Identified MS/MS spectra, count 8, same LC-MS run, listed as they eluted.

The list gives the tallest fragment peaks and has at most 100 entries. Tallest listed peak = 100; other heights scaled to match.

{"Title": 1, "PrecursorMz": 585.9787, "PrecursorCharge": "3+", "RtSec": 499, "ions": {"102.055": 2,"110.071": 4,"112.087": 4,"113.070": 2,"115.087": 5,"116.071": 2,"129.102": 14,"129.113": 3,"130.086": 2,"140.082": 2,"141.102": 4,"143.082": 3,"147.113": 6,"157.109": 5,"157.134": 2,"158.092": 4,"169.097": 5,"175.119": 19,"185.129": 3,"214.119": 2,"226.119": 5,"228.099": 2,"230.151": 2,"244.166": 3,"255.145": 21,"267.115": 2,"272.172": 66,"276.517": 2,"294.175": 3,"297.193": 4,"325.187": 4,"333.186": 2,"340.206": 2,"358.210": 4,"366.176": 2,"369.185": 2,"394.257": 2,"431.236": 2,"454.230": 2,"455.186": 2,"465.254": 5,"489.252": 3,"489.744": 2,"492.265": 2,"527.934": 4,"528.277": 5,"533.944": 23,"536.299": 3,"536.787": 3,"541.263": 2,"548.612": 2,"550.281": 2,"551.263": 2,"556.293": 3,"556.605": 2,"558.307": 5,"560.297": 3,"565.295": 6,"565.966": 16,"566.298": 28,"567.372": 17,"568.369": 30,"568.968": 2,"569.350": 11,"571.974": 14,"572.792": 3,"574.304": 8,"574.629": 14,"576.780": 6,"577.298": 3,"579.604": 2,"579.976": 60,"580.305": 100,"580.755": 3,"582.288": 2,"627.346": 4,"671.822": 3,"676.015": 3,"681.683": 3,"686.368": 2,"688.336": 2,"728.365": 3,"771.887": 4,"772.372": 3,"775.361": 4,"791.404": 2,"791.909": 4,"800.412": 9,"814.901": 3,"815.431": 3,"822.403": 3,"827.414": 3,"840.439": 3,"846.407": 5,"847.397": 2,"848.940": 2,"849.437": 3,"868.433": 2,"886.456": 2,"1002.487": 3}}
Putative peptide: REVIEAERADQRQR (high, 98%)
Cleavages seen: 7 of 13
Protein's organism: Akkermansia muciniphila
Order not shown by the fragments: E2-V3, I4-E5, A6-E7, A9-D10, Q11-Q13
Ions assigned: 175.119 -> y1 +R | 294.175 -> y4 2+ +QRQ | 465.254 -> y7 2+ +RAD | 565.295 -> y9 2+ +AE | 686.368 -> y11 2+ +IE | 800.412 -> y13 2+ +EV | 533.944 -> y13 3+ | 627.346 -> b5 | 827.414 -> b7 +AE | 492.265 -> b8 2+ +R | 791.404 -> b13 2+ | 157.109 -> y1-H2O | 158.092 -> y1-NH3 | 556.293 -> y9-H2O 2+ | 791.909 -> y13-NH3 2+ | 576.780 -> b10-NH3 2+ | 129.113 -> a1 | 579.976 -> precursor-H2O 3+ | 580.305 -> precursor-NH3 3+ | 102.055 -> imm E | 112.087 -> imm R-NH3

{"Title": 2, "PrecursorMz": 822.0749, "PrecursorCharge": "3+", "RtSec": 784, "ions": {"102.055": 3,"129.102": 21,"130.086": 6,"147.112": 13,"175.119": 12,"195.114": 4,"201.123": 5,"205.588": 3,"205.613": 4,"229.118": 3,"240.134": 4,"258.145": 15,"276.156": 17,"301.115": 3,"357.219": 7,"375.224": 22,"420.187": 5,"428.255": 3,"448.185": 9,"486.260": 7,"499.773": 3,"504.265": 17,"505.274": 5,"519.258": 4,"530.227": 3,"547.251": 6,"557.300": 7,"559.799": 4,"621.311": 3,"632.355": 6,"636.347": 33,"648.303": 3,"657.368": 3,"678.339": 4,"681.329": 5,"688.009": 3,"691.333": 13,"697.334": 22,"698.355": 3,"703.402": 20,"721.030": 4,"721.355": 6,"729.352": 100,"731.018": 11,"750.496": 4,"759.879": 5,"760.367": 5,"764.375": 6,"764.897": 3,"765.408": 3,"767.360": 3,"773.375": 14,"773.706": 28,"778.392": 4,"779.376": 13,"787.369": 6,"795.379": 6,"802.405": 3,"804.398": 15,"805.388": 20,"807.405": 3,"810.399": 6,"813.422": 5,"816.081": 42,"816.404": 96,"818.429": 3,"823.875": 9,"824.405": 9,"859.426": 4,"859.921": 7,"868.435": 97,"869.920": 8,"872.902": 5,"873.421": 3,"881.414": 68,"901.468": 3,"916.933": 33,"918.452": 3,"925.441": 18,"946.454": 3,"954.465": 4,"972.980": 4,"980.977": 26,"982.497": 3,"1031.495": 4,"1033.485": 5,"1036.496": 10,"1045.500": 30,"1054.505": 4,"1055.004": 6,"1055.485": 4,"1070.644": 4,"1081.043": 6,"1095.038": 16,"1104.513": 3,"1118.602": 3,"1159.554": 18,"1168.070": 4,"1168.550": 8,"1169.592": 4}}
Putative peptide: ISRAEGDLRENGGYQDAKEVEK (high, 99%)
Cleavages seen: 16 of 21
Protein's organism: Akkermansia muciniphila
Order not shown by the fragments: I1-S2, G6-D7, L8-R9, E10-N11
Ions assigned: 147.112 -> y1 +K | 276.156 -> y2 +E | 375.224 -> y3 +V | 504.265 -> y4 +E | 632.355 -> y5 +K | 703.402 -> y6 +A | 818.429 -> y7 +D | 868.435 -> y15 2+ | 954.465 -> y17 2+ +GD | 1054.505 -> y19 2+ +AE | 201.123 -> b2 +IS | 357.219 -> b3 +R | 428.255 -> b4 +A | 557.300 -> b5 +E | 729.352 -> b7 +GD | 499.773 -> b9 2+ +LR | 621.311 -> b11 2+ +EN | 678.339 -> b13 2+ +GG | 759.879 -> b14 2+ +Y | 881.414 -> b16 2+ +QD | 916.933 -> b17 2+ +A | 980.977 -> b18 2+ +K | 1045.500 -> b19 2+ +E | 1095.038 -> b20 2+ +V | 1159.554 -> b21 2+ +E | 129.102 -> y1-H2O | 130.086 -> y1-NH3 | 258.145 -> y2-H2O | 486.260 -> y4-H2O | 859.426 -> y15-H2O 2+ | 859.921 -> y15-NH3 2+ | 872.902 -> b16-NH3 2+ | 1036.496 -> b19-H2O 2+ | 816.081 -> precursor-H2O 3+ | 816.404 -> precursor-NH3 3+ | 229.118 -> internal DL | 301.115 -> internal ENG | 102.055 -> imm E | 1055.004 -> y19 2+ isotope

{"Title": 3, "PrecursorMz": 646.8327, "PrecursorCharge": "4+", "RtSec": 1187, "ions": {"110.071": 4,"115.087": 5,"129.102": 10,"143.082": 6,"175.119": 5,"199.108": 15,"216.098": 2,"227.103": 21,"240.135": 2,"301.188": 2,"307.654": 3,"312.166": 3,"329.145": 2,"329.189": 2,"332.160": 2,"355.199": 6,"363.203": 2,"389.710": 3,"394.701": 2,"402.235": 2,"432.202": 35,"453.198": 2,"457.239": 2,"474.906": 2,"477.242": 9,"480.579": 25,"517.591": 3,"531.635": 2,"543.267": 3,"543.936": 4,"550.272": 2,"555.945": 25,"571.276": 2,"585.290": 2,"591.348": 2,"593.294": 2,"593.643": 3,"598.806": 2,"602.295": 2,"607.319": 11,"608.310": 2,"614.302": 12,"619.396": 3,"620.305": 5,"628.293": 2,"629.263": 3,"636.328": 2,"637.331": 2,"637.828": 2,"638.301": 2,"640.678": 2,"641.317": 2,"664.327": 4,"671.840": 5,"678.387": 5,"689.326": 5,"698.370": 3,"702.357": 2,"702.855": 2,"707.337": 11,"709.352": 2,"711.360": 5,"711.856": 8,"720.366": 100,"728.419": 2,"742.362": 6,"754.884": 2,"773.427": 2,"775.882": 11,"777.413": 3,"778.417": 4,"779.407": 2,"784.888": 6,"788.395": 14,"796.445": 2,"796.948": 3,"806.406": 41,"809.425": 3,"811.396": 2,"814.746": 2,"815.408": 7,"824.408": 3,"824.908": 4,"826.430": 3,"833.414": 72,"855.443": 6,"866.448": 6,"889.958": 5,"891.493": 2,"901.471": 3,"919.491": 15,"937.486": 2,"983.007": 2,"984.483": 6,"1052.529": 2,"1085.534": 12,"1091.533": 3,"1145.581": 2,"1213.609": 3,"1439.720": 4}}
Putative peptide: ASTPLDLPAAGYEIHHGVTRHEGR (fairly high, 90%)
Cleavages seen: 7 of 23
Protein's organism: Akkermansia muciniphila
Order not shown by the fragments: A1-S2, T3-D6, P8-A9, G11-I14, H15-G23
Ions assigned: 175.119 -> y1 +R | 593.294 -> y10 2+ | 824.408 -> y14 2+ | 1213.609 -> y22 2+ | 809.425 -> y22 3+ | 585.290 -> b6 | 698.370 -> b7 +L | 866.448 -> b9 +PA | 937.486 -> b10 +A | 636.328 -> y5-H2O | 815.408 -> y14-H2O 2+ | 777.413 -> b8-H2O | 919.491 -> b10-H2O | 110.071 -> imm H | 824.908 -> y14 2+ isotope

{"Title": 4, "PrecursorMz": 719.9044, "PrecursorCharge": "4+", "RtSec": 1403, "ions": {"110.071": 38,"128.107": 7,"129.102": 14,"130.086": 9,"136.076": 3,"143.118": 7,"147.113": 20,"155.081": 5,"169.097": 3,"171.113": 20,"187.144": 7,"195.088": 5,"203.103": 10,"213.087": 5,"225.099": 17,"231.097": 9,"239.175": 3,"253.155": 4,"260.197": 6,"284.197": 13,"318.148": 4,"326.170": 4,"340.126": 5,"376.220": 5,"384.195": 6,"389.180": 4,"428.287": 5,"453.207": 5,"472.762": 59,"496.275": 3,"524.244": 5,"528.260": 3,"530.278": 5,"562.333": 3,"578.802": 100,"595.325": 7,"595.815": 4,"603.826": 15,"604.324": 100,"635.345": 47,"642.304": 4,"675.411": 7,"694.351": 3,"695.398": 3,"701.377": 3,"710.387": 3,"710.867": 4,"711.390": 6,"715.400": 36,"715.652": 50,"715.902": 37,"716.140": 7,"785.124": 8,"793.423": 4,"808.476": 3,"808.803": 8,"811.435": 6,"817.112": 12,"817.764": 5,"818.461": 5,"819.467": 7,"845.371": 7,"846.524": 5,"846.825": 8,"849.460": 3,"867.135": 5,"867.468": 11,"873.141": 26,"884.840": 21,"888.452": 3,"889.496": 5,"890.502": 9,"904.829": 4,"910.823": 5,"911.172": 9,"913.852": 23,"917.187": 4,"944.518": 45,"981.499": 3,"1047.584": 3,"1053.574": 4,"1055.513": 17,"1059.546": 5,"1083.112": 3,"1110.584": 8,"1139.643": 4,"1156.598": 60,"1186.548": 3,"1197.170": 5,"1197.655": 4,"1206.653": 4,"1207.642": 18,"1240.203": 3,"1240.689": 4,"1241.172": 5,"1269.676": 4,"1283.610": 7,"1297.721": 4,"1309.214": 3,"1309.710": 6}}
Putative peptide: HSDLAGLVTQPDRPVGRHQVLTAPAIK (fairly high, 90%)
Cleavages seen: 11 of 26
Protein's organism: Akkermansia muciniphila
Order not shown by the fragments: G6-L7, T9-A23
Ions assigned: 147.113 -> y1 +K | 260.197 -> y2 +I | 428.287 -> y4 +PA | 695.398 -> y19 3+ | 785.124 -> y22 3+ +GLV | 808.803 -> y23 3+ +A | 884.840 -> y25 3+ +DL | 913.852 -> y26 3+ +S | 225.099 -> b2 +HS | 340.126 -> b3 +D | 453.207 -> b4 +L | 524.244 -> b5 +A | 694.351 -> b7 +GL | 793.423 -> b8 +V | 817.112 -> b23 3+ | 849.460 -> b24 3+ +P | 1309.214 -> b25 2+ +A | 873.141 -> b25 3+ | 910.823 -> b26 3+ +I | 129.102 -> y1-H2O | 130.086 -> y1-NH3 | 1083.112 -> y20-H2O 2+ | 715.400 -> precursor-H2O 4+ | 715.652 -> precursor-NH3 4+ | 110.071 -> imm H | 715.902 -> precursor-NH3 4+ isotope | 1309.710 -> b25 2+ isotope
Likely interfering peptide: AVLPDPGDLGKTTR, 2+, precursor 720.40. Ions: 171.113 -> b2 | 284.197 -> b3 | 496.275 -> b5 | 562.333 -> y5 | 944.518 -> y9 | 1059.546 -> y10 | 1156.598 -> y11 | 1269.676 -> y12

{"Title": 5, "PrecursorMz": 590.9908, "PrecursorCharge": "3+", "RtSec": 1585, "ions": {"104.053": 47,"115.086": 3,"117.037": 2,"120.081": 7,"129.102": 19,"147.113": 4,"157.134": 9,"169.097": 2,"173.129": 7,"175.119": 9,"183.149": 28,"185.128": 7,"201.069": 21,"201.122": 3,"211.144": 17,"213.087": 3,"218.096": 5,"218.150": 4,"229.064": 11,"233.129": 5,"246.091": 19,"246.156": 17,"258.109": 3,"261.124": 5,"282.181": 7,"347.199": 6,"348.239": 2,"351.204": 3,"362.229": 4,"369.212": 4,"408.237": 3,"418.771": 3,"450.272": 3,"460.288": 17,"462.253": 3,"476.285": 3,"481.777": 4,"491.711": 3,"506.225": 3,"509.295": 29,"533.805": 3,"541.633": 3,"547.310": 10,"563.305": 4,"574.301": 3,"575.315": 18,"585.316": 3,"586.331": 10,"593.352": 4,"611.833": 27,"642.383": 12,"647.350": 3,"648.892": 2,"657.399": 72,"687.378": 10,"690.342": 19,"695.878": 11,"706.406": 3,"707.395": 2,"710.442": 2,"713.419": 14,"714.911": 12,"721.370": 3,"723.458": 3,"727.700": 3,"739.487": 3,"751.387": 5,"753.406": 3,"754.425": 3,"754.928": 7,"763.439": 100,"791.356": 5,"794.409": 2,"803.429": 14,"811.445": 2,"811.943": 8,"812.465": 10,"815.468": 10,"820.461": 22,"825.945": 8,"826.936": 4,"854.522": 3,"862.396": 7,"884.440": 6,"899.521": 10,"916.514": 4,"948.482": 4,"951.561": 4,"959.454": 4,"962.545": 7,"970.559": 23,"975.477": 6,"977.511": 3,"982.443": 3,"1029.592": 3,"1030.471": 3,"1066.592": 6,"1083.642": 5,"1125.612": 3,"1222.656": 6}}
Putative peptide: MNPDKRIIIDDLTAR (high, 99%)
Cleavages seen: 13 of 14
Protein's organism: Akkermansia muciniphila
Order not shown by the fragments: L12-T13
Ions assigned: 175.119 -> y1 +R | 246.156 -> y2 +A | 460.288 -> y4 +LT | 575.315 -> y5 +D | 690.342 -> y6 +D | 803.429 -> y7 +I | 916.514 -> y8 +I | 1029.592 -> y9 +I | 593.352 -> y10 2+ +R | 657.399 -> y11 2+ +K | 714.911 -> y12 2+ +D | 763.439 -> y13 2+ +P | 509.295 -> y13 3+ | 820.461 -> y14 2+ +N | 547.310 -> y14 3+ | 246.091 -> b2 +MN | 648.892 -> y11-NH3 2+ | 706.406 -> y12-NH3 2+ | 754.928 -> y13-NH3 2+ | 811.943 -> y14-NH3 2+ | 229.064 -> b2-NH3 | 218.096 -> a2 | 585.316 -> precursor-NH3 3+ | 213.087 -> internal PD | 104.053 -> imm M
Likely interfering peptide: DFDPAPYFKTPKDAR, 3+, precursor 589.96. Ions: 586.331 -> y5 | 687.378 -> y6 | 962.545 -> y8 | 1125.612 -> y9 | 1222.656 -> y10

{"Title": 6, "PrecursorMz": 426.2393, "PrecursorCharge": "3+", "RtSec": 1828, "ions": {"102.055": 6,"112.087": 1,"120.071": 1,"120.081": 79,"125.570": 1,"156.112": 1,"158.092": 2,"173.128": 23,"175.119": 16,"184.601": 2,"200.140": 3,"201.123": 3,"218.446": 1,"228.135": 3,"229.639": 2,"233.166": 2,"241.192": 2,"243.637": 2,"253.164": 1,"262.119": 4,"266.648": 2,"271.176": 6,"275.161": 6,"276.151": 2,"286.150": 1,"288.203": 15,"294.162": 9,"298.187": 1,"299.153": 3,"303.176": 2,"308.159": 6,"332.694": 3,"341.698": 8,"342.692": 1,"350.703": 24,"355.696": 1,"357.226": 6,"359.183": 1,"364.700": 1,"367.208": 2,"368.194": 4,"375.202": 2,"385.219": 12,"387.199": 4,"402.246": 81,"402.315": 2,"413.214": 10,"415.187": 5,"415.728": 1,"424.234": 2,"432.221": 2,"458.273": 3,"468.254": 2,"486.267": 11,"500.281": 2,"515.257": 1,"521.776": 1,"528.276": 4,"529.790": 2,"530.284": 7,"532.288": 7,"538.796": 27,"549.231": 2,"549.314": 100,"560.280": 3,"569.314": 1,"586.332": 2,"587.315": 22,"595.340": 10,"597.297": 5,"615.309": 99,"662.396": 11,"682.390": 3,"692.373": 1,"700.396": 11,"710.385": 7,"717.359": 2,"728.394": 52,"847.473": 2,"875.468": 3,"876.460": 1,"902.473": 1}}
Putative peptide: SLREELFNLR (high, 99%)
Cleavages seen: 9 of 9
Protein's organism: Akkermansia muciniphila
Order not shown by the fragments: none
Ions assigned: 175.119 -> y1 +R | 288.203 -> y2 +L | 402.246 -> y3 +N | 549.314 -> y4 +F | 275.161 -> y4 2+ | 662.396 -> y5 +L | 538.796 -> y8 2+ +REE | 595.340 -> y9 2+ +L | 201.123 -> b2 +SL | 357.226 -> b3 +R | 486.267 -> b4 +E | 243.637 -> b4 2+ | 615.309 -> b5 +E | 308.159 -> b5 2+ | 728.394 -> b6 +L | 364.700 -> b6 2+ | 875.468 -> b7 +F | 158.092 -> y1-NH3 | 271.176 -> y2-NH3 | 385.219 -> y3-NH3 | 532.288 -> y4-NH3 | 266.648 -> y4-NH3 2+ | 902.473 -> y7-H2O | 529.790 -> y8-H2O 2+ | 530.284 -> y8-NH3 2+ | 586.332 -> y9-H2O 2+ | 468.254 -> b4-H2O | 597.297 -> b5-H2O | 299.153 -> b5-H2O 2+ | 710.385 -> b6-H2O | 355.696 -> b6-H2O 2+ | 173.128 -> a2 | 458.273 -> a4 | 587.315 -> a5 | 700.396 -> a6 | 847.473 -> a7 | 200.140 -> internal NL-CO | 228.135 -> internal NL | 262.119 -> internal FN | 286.150 -> internal RE | 375.202 -> internal LFN | 528.276 -> internal LREE | 102.055 -> imm E | 112.087 -> imm R-NH3 | 120.081 -> imm F

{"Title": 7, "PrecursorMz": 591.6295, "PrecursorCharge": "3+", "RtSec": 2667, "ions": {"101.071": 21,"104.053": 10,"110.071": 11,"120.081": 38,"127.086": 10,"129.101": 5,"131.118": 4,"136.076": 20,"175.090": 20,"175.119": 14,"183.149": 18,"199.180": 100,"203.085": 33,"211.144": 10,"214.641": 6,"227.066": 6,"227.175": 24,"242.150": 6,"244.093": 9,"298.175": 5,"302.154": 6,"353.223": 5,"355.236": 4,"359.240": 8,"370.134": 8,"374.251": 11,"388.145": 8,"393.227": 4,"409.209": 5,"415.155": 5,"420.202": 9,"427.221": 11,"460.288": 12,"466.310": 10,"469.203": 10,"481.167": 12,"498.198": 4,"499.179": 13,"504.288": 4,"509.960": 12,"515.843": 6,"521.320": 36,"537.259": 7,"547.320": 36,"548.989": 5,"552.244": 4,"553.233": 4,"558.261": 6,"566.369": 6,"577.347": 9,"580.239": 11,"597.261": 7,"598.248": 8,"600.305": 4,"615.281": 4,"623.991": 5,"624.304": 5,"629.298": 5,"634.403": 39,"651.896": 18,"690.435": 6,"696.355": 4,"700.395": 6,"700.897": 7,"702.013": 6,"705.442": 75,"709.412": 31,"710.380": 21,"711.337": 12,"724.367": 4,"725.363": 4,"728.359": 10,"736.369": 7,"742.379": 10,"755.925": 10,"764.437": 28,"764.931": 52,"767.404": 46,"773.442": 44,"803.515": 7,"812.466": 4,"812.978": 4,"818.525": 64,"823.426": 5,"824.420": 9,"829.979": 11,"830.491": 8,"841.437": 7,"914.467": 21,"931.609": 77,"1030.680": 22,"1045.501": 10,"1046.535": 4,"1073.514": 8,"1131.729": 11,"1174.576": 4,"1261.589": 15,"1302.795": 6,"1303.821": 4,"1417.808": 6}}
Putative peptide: AMVPLSEMFGYSTAIR (high, 99%)
Cleavages seen: 11 of 15
Protein's organism: Akkermansia muciniphila
Order not shown by the fragments: A1-M2, P4-L5, S6-E7, A14-I15
Ions assigned: 175.119 -> y1 +R | 359.240 -> y3 +AI | 460.288 -> y4 +T | 547.320 -> y5 +S | 710.380 -> y6 +Y | 767.404 -> y7 +G | 914.467 -> y8 +F | 1261.589 -> y11 +SEM | 736.369 -> y13 2+ +PL | 203.085 -> b2 +AM | 302.154 -> b3 +V | 728.359 -> b7 | 175.090 -> a2 | 298.175 -> internal PLS | 427.221 -> internal PLSE | 558.261 -> internal PLSEM | 104.053 -> imm M | 120.081 -> imm F | 136.076 -> imm Y
Likely interfering peptide: LLQDGNTVLLALFARK, 3+, precursor 591.35. Ions: 227.175 -> b2 | 355.236 -> b3 | 374.251 -> y3 | 521.320 -> y4 | 634.403 -> y5 | 705.442 -> y6 | 818.525 -> y7 | 841.437 -> b8 | 931.609 -> y8 | 1030.680 -> y9 | 1131.729 -> y10 | 1302.795 -> y12 | 1417.808 -> y13

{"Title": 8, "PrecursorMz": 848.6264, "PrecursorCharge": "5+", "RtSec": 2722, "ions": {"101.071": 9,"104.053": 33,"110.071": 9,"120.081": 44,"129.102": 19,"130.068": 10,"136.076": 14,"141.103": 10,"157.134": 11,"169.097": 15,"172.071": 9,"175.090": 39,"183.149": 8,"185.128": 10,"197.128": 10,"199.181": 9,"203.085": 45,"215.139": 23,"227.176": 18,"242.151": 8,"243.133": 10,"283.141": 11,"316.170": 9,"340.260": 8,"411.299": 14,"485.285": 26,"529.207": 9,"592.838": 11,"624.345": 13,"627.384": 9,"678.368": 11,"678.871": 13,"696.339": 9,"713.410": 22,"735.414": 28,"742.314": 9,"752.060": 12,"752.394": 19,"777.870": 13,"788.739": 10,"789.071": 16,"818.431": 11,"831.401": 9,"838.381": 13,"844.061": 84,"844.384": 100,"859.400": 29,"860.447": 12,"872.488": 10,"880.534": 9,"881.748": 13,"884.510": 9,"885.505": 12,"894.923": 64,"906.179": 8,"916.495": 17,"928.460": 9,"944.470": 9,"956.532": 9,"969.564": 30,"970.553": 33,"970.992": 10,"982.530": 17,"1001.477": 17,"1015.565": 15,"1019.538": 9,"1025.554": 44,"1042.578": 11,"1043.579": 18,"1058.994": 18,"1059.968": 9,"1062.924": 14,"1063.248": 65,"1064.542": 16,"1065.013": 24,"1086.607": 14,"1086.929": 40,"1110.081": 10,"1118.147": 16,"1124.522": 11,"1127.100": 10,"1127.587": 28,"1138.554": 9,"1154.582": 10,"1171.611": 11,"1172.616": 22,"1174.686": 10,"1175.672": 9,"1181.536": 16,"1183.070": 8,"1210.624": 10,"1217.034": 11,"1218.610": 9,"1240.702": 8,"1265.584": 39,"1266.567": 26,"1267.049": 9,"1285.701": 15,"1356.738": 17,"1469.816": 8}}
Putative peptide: GNPLELLRLGYELQLPANMDNVAYYGRGPEENYADRK (fairly high, 90%)
Cleavages seen: 15 of 36
Protein's organism: Akkermansia muciniphila
Order not shown by the fragments: G1-N2, P3-L6, L7-E12, L13-Q14, G26-K37
Ions assigned: 696.339 -> y12 2+ | 777.870 -> y13 2+ +Y | 859.400 -> y14 2+ +Y | 894.923 -> y15 2+ +A | 944.470 -> y16 2+ +V | 1001.477 -> y17 2+ +N | 1058.994 -> y18 2+ +D | 1124.522 -> y19 2+ +M | 1181.536 -> y20 2+ +N | 1217.034 -> y21 2+ +A | 1265.584 -> y22 2+ +P | 844.061 -> y22 3+ | 881.748 -> y23 3+ +L | 172.071 -> b2 +GN | 624.345 -> b6 | 678.368 -> b12 2+ | 129.102 -> y1-H2O | 283.141 -> internal PAN | 529.207 -> internal PANMD | 101.071 -> imm Q | 104.053 -> imm M | 136.076 -> imm Y | 678.871 -> b12 2+ isotope
Likely interfering peptide: ILLALESAFLSAYRK, 2+, precursor 848.00. Ions: 227.176 -> b2 | 340.260 -> b3 | 411.299 -> b4 | 1042.578 -> y9 | 1171.611 -> y10

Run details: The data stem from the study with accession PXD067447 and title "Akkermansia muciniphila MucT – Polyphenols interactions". This sample is of Akkermansia muciniphila ATCC BAA-835 origin. Experimental condition: strain: MucT (ATCC BAA-835); material: cells; medium: basal medium; treatment: vehicle control; time: 21 h. Proteolysis was carried out with trypsin. Data were collected with HCD fragmentation on Orbitrap Exploris 480.